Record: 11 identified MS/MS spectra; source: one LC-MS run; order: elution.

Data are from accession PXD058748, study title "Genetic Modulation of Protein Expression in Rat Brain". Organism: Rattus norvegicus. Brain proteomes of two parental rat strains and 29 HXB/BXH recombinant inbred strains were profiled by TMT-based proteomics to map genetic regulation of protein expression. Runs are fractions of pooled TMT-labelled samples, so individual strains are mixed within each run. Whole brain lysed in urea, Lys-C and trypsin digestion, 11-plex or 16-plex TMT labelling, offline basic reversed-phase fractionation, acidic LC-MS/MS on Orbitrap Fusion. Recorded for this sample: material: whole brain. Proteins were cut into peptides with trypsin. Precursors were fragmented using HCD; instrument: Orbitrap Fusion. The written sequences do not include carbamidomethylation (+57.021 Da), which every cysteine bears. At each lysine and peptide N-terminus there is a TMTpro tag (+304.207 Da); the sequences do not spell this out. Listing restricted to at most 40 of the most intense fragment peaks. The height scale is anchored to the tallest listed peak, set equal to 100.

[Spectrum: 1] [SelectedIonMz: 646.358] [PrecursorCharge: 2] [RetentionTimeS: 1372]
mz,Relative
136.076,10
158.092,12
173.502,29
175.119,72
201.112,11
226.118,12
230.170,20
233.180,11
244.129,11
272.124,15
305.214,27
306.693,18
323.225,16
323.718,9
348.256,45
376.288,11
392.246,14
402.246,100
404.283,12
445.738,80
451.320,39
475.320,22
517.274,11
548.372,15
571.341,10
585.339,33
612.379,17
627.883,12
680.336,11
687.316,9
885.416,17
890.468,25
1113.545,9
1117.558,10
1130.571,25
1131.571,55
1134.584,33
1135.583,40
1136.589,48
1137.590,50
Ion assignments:
136.076 imm Y
158.092 y1-NH3+
175.119 y1+
305.214 tag ion
402.246 y3+
445.738 b5++
475.320 b2+
517.274 y4+
612.379 b3+
680.336 y5+
890.468 b5+
Interpretation: GLHYDVQR - very high

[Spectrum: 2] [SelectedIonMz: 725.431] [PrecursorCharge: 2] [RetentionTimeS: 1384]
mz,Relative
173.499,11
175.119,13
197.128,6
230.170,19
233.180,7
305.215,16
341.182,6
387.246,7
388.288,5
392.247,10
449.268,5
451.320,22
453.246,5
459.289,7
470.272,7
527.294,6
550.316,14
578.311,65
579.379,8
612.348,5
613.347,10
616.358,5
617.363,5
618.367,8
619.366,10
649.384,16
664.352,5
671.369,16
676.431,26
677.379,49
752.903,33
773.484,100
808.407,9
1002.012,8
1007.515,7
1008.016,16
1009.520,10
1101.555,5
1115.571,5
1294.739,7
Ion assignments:
197.128 internal VP
305.215 tag ion
387.246 y4++
392.247 b1+
449.268 b2+
451.320 y1+
550.316 a3+
578.311 b3+
579.379 y2+
649.384 a4+
676.431 y3+
677.379 b4+
773.484 y4+
Interpretation: SGEVPPQK - very high

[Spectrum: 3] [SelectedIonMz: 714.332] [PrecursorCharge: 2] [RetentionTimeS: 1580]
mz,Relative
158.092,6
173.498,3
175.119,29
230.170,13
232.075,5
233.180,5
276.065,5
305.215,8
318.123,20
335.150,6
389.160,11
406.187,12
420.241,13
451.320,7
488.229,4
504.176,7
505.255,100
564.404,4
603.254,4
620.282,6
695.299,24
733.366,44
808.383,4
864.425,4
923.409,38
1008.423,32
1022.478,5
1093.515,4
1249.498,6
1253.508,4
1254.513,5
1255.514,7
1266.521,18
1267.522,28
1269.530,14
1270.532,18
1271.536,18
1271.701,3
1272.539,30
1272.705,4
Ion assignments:
158.092 y1-NH3+
175.119 y1+
232.075 internal AC
276.065 internal CD
305.215 tag ion
318.123 y2-NH3+
335.150 y2+
389.160 y3-NH3+
406.187 y3+
420.241 b1+
488.229 y4-NH3+
504.176 internal CDLD
505.255 y4+
603.254 y5-NH3+
620.282 y5+
695.299 b3+
733.366 y6+
808.383 b4+
923.409 b5+
1008.423 y8+
1022.478 b6+
1093.515 b7+
Interpretation: DCDLDVACR - very high

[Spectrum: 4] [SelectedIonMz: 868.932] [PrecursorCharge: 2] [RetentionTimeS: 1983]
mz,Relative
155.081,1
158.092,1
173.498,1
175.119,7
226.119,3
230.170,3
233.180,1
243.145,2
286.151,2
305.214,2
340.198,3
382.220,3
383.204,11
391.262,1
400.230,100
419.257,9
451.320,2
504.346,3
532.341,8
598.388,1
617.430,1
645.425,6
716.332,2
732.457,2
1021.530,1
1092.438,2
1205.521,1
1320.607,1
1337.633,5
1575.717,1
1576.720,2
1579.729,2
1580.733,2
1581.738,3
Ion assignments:
155.081 internal PG
158.092 y1-NH3+
175.119 y1+
226.119 internal PGA
286.151 y3-NH3+
305.214 tag ion
382.220 y4-H2O+
383.204 y4-NH3+
391.262 a1+
400.230 y4+
419.257 b1+
504.346 a2+
532.341 b2+
617.430 a3+
645.425 b3+
716.332 y7+
732.457 b4+
1021.530 b6+
1092.438 y10+
1205.521 y11+
1320.607 b9-NH3+
1337.633 b9+
Interpretation: NLLSCENSDPGAR - very high

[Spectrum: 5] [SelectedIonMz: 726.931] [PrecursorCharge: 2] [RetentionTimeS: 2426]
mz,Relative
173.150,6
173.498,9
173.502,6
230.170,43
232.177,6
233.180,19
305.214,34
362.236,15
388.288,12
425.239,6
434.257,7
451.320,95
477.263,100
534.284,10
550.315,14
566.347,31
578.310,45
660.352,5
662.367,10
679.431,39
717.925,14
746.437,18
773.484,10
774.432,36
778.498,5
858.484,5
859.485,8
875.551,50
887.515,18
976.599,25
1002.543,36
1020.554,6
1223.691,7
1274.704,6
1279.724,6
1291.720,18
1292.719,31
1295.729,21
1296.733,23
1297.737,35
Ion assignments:
305.214 tag ion
362.236 b1+
425.239 internal PVLD
451.320 y1+
477.263 b2+
550.315 a3+
566.347 y2+
578.310 b3+
679.431 y3+
717.925 precursor-H2O++
746.437 a5+
774.432 b5+
778.498 y4+
875.551 y5+
887.515 b6+
976.599 y6+
1002.543 b7+
Interpretation: GDTPVLDK - very high

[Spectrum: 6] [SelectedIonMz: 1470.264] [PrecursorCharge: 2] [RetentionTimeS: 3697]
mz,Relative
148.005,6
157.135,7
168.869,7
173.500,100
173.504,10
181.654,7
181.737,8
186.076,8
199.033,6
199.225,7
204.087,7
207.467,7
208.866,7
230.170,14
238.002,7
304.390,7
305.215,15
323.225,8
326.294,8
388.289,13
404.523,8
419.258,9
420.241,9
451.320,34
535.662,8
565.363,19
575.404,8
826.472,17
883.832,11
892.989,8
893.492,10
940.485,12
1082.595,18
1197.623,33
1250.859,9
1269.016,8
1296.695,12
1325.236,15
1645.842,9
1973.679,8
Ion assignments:
305.215 tag ion
420.241 b1+
451.320 y1+
565.363 y2+
826.472 y4+
1082.595 b4+
1197.623 b5+
1296.695 b6+
Interpretation: DKDDDVPQFTSAGENFNK - high

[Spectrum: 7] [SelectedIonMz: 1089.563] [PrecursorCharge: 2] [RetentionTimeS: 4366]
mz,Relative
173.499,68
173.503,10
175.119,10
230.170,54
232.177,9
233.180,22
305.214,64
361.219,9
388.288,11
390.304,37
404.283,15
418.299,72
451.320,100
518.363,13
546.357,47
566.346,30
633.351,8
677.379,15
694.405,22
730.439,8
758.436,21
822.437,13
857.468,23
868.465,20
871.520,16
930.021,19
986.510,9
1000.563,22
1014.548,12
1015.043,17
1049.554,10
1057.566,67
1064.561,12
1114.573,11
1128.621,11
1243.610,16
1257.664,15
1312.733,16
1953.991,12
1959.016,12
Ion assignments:
305.214 tag ion
390.304 a1+
418.299 b1+
451.320 y1+
518.363 a2+
546.357 b2+
566.346 y2+
677.379 y3-NH3+
694.405 y3+
758.436 b4-CH4SO+
822.437 b4+
857.468 y4+
871.520 b5-CH4SO+
986.510 y5+
1000.563 b6-CH4SO+
1057.566 precursor-CH4SO++
1064.561 b6+
1114.573 y6+
1128.621 b7-CH4SO+
1243.610 y7+
1257.664 b8-CH4SO+
Interpretation: LQM[Oxidation]ELEQEYQDK - very high

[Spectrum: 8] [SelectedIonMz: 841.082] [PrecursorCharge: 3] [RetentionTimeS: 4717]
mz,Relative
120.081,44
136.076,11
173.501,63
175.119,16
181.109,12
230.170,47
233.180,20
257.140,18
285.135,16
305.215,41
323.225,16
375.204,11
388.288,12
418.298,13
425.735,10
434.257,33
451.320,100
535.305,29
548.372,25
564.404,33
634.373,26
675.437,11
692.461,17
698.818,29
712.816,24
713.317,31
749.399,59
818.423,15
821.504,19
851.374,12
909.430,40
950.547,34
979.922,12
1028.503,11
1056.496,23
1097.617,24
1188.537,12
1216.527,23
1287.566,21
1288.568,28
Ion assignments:
120.081 imm F
257.140 internal HF-CO
285.135 internal HF
305.215 tag ion
434.257 b1+
451.320 y1+
535.305 b2+
564.404 y2+
634.373 b3+
675.437 y3-NH3+
692.461 y3+
712.816 b9++
713.317 b9++ M+1
749.399 b4+
821.504 y4+
909.430 b5+
950.547 y5+
1028.503 a6+
1056.496 b6+
1097.617 y6+
1188.537 a7+
1216.527 b7+
1287.566 b8+
1288.568 b8+ M+1
Interpretation: ETVDCFCAHFEEQLK - very high

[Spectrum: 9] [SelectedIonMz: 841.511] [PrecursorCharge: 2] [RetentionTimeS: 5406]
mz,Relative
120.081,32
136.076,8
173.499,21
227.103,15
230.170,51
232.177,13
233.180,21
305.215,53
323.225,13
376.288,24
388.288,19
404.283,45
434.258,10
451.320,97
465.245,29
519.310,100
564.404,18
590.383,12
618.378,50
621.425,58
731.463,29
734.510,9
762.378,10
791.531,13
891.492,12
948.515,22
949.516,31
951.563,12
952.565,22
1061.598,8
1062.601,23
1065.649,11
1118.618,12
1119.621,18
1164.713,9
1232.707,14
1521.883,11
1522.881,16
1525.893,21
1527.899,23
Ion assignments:
305.215 tag ion
376.288 a1+
404.283 b1+
451.320 y1+
519.310 b2+
564.404 y2+
590.383 a3+
618.378 b3+
621.425 y3+
731.463 b4+
734.510 y4+
791.531 y5+
891.492 b5+
948.515 b6+
951.563 y6+
1061.598 b7+
1118.618 b8+
Interpretation: VDVLCGIGIK - very high

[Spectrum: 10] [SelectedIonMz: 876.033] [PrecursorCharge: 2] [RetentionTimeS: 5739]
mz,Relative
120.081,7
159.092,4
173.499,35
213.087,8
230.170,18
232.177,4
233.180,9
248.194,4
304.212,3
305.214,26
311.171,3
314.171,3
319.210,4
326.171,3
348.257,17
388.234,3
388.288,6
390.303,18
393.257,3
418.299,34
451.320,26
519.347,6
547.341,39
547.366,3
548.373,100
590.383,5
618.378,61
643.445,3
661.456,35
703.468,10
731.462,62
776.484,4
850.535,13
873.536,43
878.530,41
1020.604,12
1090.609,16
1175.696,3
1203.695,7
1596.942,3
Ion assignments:
120.081 imm F
213.087 internal PD
305.214 tag ion
314.171 internal EAL
326.171 internal PDL
390.303 a1+
418.299 b1+
451.320 y1+
519.347 a2+
547.341 b2+
548.373 y2+
590.383 a3+
618.378 b3+
643.445 y3-H2O+
661.456 y3+
703.468 a4+
731.462 b4+
776.484 y4+
850.535 a5+
873.536 y5+
878.530 b5+
1020.604 y6+
1090.609 b7+
1175.696 a8+
1203.695 b8+
Interpretation: LEALFPDLPK - very high

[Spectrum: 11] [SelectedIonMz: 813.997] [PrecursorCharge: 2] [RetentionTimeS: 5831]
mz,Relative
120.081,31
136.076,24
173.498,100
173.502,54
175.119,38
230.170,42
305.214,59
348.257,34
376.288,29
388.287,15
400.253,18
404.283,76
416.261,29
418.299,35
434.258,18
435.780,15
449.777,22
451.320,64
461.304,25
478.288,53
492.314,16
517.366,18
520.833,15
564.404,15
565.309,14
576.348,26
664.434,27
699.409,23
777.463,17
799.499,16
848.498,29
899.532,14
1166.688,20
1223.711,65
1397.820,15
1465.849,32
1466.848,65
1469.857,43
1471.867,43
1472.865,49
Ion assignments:
175.119 y1+
305.214 tag ion
376.288 a1+
404.283 b1+
416.261 y4+
461.304 b2+
799.499 b6+
899.532 y9+
1166.688 y12+
1223.711 y13+
Interpretation: VGPAVALAVEALGR - high